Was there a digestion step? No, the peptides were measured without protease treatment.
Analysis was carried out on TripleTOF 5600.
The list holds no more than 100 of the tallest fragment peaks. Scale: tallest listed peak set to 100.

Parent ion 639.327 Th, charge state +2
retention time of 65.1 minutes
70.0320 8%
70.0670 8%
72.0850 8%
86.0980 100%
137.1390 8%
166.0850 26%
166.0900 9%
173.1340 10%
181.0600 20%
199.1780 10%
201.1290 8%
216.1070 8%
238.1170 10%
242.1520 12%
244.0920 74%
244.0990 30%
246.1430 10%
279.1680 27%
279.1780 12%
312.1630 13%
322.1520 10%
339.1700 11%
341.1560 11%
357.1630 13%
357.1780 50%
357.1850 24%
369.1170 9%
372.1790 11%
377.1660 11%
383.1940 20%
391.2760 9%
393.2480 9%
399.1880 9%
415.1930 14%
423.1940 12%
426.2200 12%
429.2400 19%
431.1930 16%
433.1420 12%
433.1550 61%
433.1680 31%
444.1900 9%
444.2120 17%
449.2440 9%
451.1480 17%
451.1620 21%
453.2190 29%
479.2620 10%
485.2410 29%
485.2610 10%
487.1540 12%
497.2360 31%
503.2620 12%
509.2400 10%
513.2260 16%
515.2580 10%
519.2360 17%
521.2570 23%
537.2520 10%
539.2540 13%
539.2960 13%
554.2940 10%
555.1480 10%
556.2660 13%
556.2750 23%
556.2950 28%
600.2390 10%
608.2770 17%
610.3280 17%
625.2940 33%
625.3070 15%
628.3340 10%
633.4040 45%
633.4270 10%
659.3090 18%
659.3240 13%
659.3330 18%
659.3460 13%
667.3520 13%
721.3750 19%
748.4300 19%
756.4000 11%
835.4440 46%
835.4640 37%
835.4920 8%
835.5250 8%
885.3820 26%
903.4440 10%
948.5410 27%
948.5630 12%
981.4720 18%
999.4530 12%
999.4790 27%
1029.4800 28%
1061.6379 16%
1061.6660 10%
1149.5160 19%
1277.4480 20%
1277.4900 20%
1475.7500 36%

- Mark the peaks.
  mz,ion
166.0850,y1 +F
279.1680,y2 +I
244.0920,b2 +NE
357.1780,b3 +I
485.2410,b4 +Q
556.2750,b5 +A
756.4000,b7 +SI
999.4790,b9 +DQ
903.4440,y8-H2O
339.1700,b3-H2O
539.2540,b5-NH3
625.2940,b6-H2O
981.4720,b9-H2O
444.2120,internal SIDQ
86.0980,immonium L/I

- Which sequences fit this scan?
  - NEIQASIDQIF (99%)

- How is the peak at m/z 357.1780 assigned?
  It is b3 at m/z 357.1780: the first 3 residues (NEI), charge 1+.

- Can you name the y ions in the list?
  y1 and y2.